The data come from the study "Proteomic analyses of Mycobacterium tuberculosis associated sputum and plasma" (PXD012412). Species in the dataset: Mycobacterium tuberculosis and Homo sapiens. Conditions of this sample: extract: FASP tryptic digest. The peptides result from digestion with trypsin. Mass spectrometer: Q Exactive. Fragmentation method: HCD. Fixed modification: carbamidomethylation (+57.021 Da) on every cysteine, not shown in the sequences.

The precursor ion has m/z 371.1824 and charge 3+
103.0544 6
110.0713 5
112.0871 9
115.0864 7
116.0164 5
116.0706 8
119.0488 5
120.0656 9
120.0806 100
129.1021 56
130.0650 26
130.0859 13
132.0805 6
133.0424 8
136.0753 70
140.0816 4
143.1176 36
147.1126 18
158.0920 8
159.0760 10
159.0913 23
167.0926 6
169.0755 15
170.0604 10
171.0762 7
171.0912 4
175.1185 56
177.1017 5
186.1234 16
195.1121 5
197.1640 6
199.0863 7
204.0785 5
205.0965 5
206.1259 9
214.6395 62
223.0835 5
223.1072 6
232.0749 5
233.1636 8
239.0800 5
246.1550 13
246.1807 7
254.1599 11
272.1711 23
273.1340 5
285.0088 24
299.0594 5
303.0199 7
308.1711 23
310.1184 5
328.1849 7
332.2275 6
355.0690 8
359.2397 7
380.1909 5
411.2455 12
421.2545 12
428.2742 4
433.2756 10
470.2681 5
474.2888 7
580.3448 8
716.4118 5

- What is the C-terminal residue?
  Lysine, K.

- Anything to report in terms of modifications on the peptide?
  None to report.

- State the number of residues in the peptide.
  9 residues in total.

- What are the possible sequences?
  NWACFTGKK (0.99)

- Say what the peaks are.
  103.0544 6 ?
110.0713 5 ?
112.0871 9 ?
115.0864 7 ?
116.0164 5 ?
116.0706 8 ?
119.0488 5 ?
120.0656 9 ?
120.0806 100 imm F
129.1021 56 y1-H2O
130.0650 26 ?
130.0859 13 y1-NH3
132.0805 6 ?
133.0424 8 imm C(cam)
136.0753 70 ?
140.0816 4 ?
143.1176 36 ?
147.1126 18 y1
158.0920 8 ?
159.0760 10 ?
159.0913 23 imm W
167.0926 6 ?
169.0755 15 ?
170.0604 10 ?
171.0762 7 ?
171.0912 4 ?
175.1185 56 ?
177.1017 5 ?
186.1234 16 ?
195.1121 5 ?
197.1640 6 ?
199.0863 7 ?
204.0785 5 ?
205.0965 5 ?
206.1259 9 ?
214.6395 62 ?
223.0835 5 ?
223.1072 6 ?
232.0749 5 ?
233.1636 8 ?
239.0800 5 ?
246.1550 13 ?
246.1807 7 ?
254.1599 11 ?
272.1711 23 ?
273.1340 5 a2
285.0088 24 ?
299.0594 5 ?
303.0199 7 ?
308.1711 23 ?
310.1184 5 ?
328.1849 7 ?
332.2275 6 y3
355.0690 8 ?
359.2397 7 ?
380.1909 5 ?
411.2455 12 ?
421.2545 12 ?
428.2742 4 ?
433.2756 10 y4
470.2681 5 ?
474.2888 7 ?
580.3448 8 y5
716.4118 5 ?

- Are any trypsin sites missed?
  1 altogether: after K8.